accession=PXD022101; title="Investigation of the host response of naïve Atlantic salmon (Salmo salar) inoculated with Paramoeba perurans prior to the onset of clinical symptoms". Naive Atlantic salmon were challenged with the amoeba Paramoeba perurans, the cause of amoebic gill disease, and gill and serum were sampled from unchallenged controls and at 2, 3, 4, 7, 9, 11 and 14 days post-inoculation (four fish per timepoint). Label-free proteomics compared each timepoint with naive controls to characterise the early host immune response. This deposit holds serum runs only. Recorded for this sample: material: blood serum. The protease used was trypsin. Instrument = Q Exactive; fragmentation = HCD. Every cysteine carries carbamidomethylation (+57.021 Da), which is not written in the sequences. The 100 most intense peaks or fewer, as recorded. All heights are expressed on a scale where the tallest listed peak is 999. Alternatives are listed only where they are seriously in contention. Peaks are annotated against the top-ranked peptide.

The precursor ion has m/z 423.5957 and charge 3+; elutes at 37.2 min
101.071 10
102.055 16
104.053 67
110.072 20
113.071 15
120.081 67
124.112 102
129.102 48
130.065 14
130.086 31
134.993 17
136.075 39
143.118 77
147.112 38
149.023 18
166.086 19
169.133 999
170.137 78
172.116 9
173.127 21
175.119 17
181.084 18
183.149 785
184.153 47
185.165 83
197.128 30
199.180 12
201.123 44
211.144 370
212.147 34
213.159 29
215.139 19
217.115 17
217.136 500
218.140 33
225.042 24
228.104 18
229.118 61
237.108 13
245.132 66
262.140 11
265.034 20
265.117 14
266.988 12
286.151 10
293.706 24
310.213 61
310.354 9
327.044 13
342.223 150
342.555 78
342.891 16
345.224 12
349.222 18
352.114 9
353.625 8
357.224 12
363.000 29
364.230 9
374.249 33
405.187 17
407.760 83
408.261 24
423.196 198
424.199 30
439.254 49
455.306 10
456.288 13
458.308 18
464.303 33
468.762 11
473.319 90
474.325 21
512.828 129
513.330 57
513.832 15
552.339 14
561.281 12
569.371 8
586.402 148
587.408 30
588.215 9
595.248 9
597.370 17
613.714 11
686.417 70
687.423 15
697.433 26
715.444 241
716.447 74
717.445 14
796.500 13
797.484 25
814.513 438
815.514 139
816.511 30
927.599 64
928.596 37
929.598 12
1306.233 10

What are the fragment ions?
147.11 y1 +K; 374.25 y3 +RA; 473.32 y4 +V; 586.40 y5 +I; 293.71 y5(2+); 715.44 y6 +E; 814.51 y7 +V; 407.76 y7(2+); 927.60 y8 +I; 464.30 y8(2+); 512.83 y9(2+) +P; 342.22 y9(3+); 245.13 b2 +LM; 129.10 y1-H2O; 130.09 y1-NH3; 201.12 y2-NH3; 357.22 y3-NH3; 455.31 y4-H2O; 456.29 y4-NH3; 569.37 y5-NH3; 697.43 y6-H2O; 349.22 y6-H2O(2+); 796.50 y7-H2O; 797.48 y7-NH3; 217.14 a2; 310.21 internal PIV; 439.25 internal PIVE; 552.34 internal PIVEI; 102.06 imm(E); 104.05 imm(M); 218.14 a2 isotope; 342.56 y9(3+) isotope; 342.89 y9(3+) 2nd isotope; 408.26 y7(2+) isotope; 474.33 y4 isotope; 513.33 y9(2+) isotope; 513.83 y9(2+) 2nd isotope; 587.41 y5 isotope; 716.45 y6 isotope; 717.45 y6 2nd isotope; 815.51 y7 isotope; 816.51 y7 2nd isotope; 928.60 y8 isotope; 929.60 y8 2nd isotope

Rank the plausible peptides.
LMPIVEIVRAK - 0.99